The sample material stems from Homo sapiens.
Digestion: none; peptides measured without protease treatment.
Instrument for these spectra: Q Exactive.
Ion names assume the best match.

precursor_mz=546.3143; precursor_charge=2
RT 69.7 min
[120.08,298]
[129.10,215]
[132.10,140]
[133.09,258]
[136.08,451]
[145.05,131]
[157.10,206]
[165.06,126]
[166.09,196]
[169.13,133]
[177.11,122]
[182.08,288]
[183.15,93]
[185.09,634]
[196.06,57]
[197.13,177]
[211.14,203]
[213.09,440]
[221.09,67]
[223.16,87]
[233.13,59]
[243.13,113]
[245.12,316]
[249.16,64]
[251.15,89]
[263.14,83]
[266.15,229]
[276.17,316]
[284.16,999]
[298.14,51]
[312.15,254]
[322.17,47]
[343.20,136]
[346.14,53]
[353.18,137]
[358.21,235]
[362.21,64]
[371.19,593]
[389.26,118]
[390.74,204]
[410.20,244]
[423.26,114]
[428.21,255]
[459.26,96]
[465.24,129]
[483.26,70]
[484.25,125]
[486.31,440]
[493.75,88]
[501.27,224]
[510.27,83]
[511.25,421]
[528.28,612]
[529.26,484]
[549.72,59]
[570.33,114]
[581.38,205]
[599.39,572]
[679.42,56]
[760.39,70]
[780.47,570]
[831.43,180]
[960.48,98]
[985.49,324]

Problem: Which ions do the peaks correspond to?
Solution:
182.08  y1 +Y
423.26  y3 +KI
570.33  y4 +F
780.47  y6 +PL
390.74  y6 2+
213.09  b2 +DP
312.15  b3 +V
185.09  a2
284.16  a3
358.21  PLF internal
389.26  LFK internal
486.31  PLFK internal
599.39  PLFKI internal
136.08  imm. Y

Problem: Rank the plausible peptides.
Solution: DPVPLFKIY, 98%